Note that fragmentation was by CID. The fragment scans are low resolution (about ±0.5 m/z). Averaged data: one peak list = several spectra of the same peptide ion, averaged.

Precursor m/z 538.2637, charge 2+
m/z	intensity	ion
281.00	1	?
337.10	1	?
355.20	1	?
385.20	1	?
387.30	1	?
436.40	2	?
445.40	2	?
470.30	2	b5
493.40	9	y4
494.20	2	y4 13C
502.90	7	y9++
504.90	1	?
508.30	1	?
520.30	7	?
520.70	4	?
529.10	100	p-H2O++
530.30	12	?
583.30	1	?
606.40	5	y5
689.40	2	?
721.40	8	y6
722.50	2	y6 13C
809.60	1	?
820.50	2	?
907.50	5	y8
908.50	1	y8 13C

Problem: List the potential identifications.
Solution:
  APSVDIGTC(cam)R (confidence 99%)

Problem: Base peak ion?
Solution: At m/z 529.10: p-H2O++, corresponding to the whole peptide after loss of water.

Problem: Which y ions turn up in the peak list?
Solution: y4, y5, y6, y8 and y9.

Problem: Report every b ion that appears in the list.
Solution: b5.

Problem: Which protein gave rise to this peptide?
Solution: Gallinacin-9 (GAL9, Q6QLR1), residues 45 to 54.